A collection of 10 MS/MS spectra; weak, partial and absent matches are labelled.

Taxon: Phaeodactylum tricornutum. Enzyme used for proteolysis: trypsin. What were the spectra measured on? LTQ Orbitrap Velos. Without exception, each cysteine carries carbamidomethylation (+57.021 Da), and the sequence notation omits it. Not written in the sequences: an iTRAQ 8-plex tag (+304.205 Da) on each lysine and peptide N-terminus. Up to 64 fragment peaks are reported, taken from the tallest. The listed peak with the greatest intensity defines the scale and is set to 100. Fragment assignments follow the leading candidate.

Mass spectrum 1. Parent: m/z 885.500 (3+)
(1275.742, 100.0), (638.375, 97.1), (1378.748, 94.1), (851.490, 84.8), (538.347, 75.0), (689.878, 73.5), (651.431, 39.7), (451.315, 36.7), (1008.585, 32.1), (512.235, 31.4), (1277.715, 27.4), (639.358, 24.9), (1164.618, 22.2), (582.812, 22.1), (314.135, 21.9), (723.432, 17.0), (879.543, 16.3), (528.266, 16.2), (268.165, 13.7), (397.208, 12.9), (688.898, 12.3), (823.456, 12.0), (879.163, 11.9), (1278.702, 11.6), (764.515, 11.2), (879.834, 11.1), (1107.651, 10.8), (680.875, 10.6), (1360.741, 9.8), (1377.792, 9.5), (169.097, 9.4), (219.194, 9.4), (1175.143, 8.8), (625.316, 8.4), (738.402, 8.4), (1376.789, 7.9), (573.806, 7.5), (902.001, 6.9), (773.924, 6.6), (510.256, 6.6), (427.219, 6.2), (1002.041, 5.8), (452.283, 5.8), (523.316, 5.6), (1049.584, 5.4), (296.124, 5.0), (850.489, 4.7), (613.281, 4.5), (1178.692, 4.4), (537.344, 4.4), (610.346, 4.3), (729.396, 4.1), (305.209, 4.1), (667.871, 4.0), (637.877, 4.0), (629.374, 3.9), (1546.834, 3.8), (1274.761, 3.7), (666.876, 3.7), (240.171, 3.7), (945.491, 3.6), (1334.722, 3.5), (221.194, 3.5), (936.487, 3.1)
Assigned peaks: 451.315 (y1 +K); 538.347 (y2 +S); 651.431 (y3 +L); 764.515 (y4 +L); 879.543 (y5 +D); 1008.585 (y6 +E); 1107.651 (y7 +V); 1178.692 (y8 +A); 1275.742 (y9 +P); 638.375 (y9^2); 1376.789 (y10 +T); 688.898 (y10^2); 902.001 (y14^2); 452.283 (b1 +F); 523.316 (b2 +A); 610.346 (b3 +S); 723.432 (b4 +I); 851.490 (b5 +Q); 1049.584 (b7 +PT); 1164.618 (b8 +D); 1378.748 (b10 +LT); 1546.834 (b12 +PA); 629.374 (y9-H2O^2); 1360.741 (b10-H2O); 879.163 (p-H2O^3); 169.097 (PA internal); 268.165 (PAV internal); 296.124 (PTD-H2O internal); 314.135 (PTD internal); 397.208 (PAVE internal); 427.219 (PTDL internal); 512.235 (PAVED internal); 528.266 (PTDLT internal); 625.316 (PTDLTP internal); 305.209 (intact tag); 1377.792 (y10+i)
Best hit: FASIQPTDLTPAVEDLLSK at M+1 [0.99]

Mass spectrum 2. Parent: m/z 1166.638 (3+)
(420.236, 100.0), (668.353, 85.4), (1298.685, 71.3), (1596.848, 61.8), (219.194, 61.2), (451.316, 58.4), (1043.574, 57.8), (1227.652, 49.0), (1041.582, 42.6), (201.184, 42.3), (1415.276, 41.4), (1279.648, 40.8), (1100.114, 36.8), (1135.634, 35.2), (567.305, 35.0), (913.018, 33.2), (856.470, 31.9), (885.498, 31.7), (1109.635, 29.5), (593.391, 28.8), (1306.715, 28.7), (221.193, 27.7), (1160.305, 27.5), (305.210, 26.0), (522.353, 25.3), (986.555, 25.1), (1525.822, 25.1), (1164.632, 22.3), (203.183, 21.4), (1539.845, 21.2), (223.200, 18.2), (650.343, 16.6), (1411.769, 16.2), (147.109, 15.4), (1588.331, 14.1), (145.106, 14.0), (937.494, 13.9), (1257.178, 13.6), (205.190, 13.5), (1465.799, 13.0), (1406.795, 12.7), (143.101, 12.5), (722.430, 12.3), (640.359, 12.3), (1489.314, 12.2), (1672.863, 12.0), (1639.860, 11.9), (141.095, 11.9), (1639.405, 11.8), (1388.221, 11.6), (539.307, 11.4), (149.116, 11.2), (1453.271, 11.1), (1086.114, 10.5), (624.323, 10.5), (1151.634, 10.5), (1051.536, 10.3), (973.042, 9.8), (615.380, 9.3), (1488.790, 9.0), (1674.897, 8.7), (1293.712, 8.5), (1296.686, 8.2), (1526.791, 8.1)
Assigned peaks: 451.316 (y1 +K); 522.353 (y2 +A); 593.391 (y3 +A); 722.430 (y4 +E); 885.498 (y5 +Y); 1041.582 (y7 +GV); 1227.652 (y9 +GE); 1298.685 (y10 +A); 1411.769 (y11 +I); 1525.822 (y12 +N); 1672.863 (y13 +F); 1109.635 (y15^2 +KL); 1415.276 (y21^2); 1465.799 (y22^2 +T); 420.236 (b1 +D); 567.305 (b2 +F); 668.353 (b3 +T); 937.494 (b6 +PTA); 1051.536 (b7 +N); 1164.632 (b8 +I); 1279.648 (b9 +D); 856.470 (b10^2 +K); 913.018 (b11^2 +L); 986.555 (b12^2 +F); 1043.574 (b13^2 +N); 1100.114 (b14^2 +I); 1135.634 (b15^2 +A); 1257.178 (b18^2 +GEG); 1306.715 (b19^2 +V); 1388.221 (b20^2 +Y); 650.343 (b3-H2O); 539.307 (a2); 640.359 (a3); 1160.305 (p-H2O^3); 305.210 (intact tag)
Best hit: DFTPTANIDKLFNIAGEGVYEAAK at M+1 [0.99]

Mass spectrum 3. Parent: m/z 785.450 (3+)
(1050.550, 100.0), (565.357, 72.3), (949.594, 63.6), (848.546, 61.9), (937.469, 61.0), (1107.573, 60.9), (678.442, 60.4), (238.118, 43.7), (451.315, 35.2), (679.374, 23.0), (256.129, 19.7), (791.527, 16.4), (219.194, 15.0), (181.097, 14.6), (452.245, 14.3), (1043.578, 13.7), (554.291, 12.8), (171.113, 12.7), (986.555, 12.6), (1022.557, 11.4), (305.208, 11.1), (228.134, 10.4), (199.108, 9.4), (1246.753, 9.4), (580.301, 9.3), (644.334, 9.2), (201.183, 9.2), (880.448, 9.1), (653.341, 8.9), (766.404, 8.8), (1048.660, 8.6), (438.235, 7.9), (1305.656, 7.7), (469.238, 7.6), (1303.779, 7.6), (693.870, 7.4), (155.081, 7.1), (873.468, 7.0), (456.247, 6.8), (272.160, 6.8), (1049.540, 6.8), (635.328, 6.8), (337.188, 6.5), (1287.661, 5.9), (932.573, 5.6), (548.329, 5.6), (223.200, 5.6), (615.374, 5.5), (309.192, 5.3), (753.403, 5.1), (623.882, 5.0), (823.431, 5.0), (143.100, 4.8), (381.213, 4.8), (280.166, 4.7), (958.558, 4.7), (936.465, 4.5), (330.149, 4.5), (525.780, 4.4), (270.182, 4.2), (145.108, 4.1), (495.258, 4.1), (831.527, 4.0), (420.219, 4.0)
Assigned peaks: 451.315 (y1 +K); 565.357 (y2 +N); 678.442 (y3 +L); 791.527 (y4 +L); 848.546 (y5 +G); 949.594 (y6 +T); 1048.660 (y7 +V); 1246.753 (y9 +PT); 623.882 (y9^2); 1303.779 (y10 +G); 452.245 (b1 +M(+15.99)); 580.301 (b2 +Q); 679.374 (b3 +V); 766.404 (b4 +S); 823.431 (b5 +G); 880.448 (b6 +G); 937.469 (b7 +G); 1050.550 (b8 +I); 1107.573 (b9 +G); 1305.656 (b11 +PT); 548.329 (y2-NH3); 831.527 (y5-NH3); 932.573 (y6-NH3); 615.374 (y9-NH3^2); 873.468 (b7-CH4SO); 986.555 (b8-CH4SO); 1043.578 (b9-CH4SO); 1287.661 (b11-H2O); 1022.557 (a8); 155.081 (GP internal); 171.113 (GI internal); 181.097 (PT-H2O internal); 199.108 (PT internal); 228.134 (QV internal); 238.118 (GPT-H2O internal); 256.129 (GPT internal); 272.160 (TGL internal)
Best hit: M(+15.99)QVSGGGIGPTVTGLLNK at M+1 [0.99]

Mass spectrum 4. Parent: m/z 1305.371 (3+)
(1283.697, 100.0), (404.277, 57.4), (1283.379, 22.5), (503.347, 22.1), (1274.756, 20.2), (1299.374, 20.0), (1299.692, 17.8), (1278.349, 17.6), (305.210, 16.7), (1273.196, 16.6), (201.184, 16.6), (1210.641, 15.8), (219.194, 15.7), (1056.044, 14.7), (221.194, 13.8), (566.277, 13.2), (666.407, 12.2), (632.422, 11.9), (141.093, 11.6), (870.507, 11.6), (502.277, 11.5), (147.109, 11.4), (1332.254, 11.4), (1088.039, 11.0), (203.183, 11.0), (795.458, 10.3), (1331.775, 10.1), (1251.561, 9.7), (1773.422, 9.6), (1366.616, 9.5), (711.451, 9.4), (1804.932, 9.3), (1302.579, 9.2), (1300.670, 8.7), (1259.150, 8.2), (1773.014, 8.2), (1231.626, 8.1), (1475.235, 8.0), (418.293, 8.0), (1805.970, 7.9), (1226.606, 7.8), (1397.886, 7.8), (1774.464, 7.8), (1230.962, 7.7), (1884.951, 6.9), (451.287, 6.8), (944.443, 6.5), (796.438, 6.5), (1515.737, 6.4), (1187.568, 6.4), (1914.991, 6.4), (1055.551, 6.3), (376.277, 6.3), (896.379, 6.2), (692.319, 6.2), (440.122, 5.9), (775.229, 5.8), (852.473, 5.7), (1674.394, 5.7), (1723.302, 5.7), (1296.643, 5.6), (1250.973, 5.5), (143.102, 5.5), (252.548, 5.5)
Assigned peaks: 566.277 (y4); 1251.561 (y10); 1366.616 (y11 +D); 404.277 (b1 +V); 503.347 (b2 +V); 666.407 (b3 +Y); 795.458 (b4 +E); 852.473 (b5 +G); 1397.886 (b7 +LK); 870.507 (b11^2); 1331.775 (b16^2); 1674.394 (b22^2); 502.277 (y4-CH4SO); 1187.568 (y10-CH4SO); 1283.697 (p-CH4SO^3); 1299.374 (p-NH3^3); 305.210 (intact tag)
Best hit: VVYEGLKGGLDFLKDDENINSQPFM(+15.99)R at M+1 [0.85]

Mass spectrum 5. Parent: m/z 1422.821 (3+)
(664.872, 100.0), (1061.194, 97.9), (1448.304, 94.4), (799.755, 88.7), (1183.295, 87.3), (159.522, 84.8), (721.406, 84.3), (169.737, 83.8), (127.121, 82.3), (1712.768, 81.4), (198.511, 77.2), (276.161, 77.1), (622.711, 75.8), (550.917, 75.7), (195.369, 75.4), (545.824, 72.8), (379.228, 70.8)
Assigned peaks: 721.406 (b4)
Best hit: SSELAKKPGLHRKPVYMHSNSALLQTR at M+1 [0.45] or SSELAKKPGLHRKPVYMHSN(+0.98)SALLQTR [0.10] or SSELAKKPGLHRKPVYMHSNSALLQ(+0.98)TR [0.05]

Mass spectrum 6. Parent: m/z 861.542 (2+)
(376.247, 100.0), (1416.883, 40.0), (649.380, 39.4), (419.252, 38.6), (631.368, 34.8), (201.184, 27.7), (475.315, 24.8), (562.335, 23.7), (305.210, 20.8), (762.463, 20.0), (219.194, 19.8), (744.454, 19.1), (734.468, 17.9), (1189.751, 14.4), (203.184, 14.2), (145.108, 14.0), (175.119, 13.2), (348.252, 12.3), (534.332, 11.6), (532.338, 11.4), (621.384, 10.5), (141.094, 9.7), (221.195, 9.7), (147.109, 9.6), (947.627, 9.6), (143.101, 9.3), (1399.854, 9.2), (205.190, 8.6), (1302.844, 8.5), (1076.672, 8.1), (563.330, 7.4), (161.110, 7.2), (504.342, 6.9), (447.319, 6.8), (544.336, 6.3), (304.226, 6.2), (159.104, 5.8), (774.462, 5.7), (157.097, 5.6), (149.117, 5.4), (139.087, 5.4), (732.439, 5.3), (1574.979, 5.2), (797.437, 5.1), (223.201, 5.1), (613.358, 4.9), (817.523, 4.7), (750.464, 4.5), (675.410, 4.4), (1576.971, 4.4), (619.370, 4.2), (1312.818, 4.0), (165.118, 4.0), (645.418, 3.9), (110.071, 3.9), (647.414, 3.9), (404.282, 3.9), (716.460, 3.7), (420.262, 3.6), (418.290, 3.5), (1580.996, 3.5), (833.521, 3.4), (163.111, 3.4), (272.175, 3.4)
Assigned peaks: 175.119 (y1 +R); 947.627 (y5); 1076.672 (y6 +E); 1189.751 (y7 +L); 1302.844 (y8 +I); 419.252 (b1 +N); 532.338 (b2 +I); 645.418 (b3 +L); 774.462 (b4 +E); 817.523 (y4-NH3); 1416.883 (b7-NH3); 504.342 (a2); 305.210 (intact tag)
Best hit: NILEINKLR at M+1 [0.99]

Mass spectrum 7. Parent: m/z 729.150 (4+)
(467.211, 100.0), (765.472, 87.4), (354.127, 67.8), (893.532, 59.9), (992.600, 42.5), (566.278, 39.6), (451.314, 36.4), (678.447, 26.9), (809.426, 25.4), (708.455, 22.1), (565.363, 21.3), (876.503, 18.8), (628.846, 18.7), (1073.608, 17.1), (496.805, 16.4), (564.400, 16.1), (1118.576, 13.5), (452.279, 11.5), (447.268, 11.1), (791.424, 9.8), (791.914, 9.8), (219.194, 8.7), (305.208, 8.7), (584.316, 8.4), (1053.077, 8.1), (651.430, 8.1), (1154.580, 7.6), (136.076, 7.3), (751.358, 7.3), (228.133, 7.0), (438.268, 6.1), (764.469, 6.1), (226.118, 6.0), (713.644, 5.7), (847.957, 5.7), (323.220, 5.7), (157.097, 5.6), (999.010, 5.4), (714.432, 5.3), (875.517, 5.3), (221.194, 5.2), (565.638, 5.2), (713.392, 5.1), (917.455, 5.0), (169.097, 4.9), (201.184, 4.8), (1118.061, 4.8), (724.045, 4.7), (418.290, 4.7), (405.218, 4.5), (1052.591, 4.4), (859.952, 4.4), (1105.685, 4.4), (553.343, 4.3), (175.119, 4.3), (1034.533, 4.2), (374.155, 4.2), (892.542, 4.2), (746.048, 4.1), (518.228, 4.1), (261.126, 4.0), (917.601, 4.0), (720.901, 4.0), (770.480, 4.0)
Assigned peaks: 175.119 (y1 +R); 584.316 (y5); 809.426 (y7 +PQ); 405.218 (y7^2); 1118.061 (y17^2); 452.279 (b1 +F); 565.363 (b2 +I); 678.447 (b3 +L); 1052.591 (b13^2); 791.424 (y7-H2O); 136.076 (imm. Y)
Best hit: FILPAAYDSM(+15.99)EKIPQPTNPR at M+1 [0.45]

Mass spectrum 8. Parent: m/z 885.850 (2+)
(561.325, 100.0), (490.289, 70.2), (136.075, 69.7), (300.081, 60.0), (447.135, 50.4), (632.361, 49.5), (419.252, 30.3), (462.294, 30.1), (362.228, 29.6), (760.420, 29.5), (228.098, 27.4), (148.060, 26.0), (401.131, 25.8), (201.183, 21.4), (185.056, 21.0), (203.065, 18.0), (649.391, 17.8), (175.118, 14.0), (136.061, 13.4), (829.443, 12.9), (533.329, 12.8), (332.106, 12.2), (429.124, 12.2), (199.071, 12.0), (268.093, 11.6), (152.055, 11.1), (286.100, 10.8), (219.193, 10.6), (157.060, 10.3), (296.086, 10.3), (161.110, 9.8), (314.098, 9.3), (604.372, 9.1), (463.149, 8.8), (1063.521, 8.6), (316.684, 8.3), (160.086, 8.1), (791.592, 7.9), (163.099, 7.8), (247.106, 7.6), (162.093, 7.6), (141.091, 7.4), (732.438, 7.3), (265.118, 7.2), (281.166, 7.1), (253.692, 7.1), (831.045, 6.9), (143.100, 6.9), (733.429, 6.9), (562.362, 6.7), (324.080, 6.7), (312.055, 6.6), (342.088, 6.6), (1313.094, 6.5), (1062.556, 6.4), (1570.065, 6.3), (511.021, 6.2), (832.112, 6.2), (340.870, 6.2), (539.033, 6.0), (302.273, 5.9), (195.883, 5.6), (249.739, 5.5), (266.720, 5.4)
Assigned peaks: 148.060 (y1 +E); 362.228 (b1 +G); 419.252 (b2 +G); 490.289 (b3 +A); 561.325 (b4 +A); 632.361 (b5 +A); 760.420 (b6 +Q); 1063.521 (b9 +SSE); 332.106 (y3-H3PO4); 447.135 (y4-H3PO4); 829.443 (b7-H2O); 462.294 (a3); 533.329 (a4); 136.075 (imm. Y)
Best hit: GGAAAQSSEYDS(+79.97)DE [0.85] or GGAAAQS(+79.97)SEYDSDE [0.05]

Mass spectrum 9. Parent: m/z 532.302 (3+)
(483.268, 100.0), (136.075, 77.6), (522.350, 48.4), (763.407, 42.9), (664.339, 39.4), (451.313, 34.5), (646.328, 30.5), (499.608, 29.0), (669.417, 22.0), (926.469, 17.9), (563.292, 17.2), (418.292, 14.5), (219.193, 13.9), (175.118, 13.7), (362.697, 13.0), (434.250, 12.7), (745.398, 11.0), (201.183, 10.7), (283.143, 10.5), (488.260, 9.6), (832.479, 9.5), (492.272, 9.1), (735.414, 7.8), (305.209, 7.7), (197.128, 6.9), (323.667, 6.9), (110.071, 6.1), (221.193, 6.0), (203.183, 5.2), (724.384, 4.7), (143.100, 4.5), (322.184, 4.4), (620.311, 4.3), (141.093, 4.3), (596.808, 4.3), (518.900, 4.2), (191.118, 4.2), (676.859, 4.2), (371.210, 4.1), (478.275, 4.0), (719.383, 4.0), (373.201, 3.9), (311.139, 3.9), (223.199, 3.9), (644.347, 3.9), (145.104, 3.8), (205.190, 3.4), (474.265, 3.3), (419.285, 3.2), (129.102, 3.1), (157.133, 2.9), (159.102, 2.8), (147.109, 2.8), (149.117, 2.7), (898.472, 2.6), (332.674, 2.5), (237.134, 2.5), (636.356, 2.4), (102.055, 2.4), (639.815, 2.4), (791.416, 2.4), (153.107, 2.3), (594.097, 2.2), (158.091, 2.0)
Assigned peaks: 451.313 (y1 +K); 522.350 (y2 +A); 669.417 (y3 +F); 832.479 (y4 +Y); 434.250 (b1 +E); 563.292 (b2 +Q(+0.98)); 664.339 (b3 +T); 763.407 (b4 +V); 926.469 (b5 +Y); 646.328 (b3-H2O); 745.398 (b4-H2O); 735.414 (a4); 898.472 (a5); 102.055 (imm. E); 136.075 (imm. Y); 305.209 (intact tag)
Best hit: EQ(+0.98)TVYFAK [0.99]

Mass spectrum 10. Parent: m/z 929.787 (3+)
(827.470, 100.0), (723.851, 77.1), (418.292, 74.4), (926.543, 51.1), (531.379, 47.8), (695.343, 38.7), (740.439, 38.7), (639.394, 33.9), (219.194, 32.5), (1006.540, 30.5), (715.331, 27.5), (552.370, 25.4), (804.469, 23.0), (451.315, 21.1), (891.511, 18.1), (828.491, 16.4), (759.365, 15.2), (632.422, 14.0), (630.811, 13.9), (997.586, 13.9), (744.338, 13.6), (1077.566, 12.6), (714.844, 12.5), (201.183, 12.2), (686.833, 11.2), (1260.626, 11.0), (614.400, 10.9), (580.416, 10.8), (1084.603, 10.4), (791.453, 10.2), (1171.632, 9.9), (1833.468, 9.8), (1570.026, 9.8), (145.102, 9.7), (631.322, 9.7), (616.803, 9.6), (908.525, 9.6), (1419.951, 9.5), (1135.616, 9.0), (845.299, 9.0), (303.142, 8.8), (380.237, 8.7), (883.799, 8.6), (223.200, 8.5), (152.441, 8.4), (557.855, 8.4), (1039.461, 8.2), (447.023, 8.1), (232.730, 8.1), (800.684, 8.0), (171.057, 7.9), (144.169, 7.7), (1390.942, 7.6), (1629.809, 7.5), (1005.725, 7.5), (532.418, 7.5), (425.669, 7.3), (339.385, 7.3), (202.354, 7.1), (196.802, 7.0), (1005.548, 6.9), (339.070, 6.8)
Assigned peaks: 451.315 (y1 +K); 552.370 (y2 +T); 639.394 (y3 +S); 740.439 (y4 +T); 827.470 (y5 +S); 926.543 (y6 +V); 997.586 (y7 +A); 1084.603 (y8 +S); 1171.632 (y9 +S); 418.292 (b1 +I); 531.379 (b2 +I); 632.422 (b3 +T); 804.469 (b5 +GD); 891.511 (b6 +S); 1006.540 (b7 +D); 1077.566 (b8 +A); 908.525 (y6-H2O); 1260.626 (b10-H3PO4)
Best hit: IITGDSDAS(+79.97)NEGASSAVSTSTK at M+1 [0.99]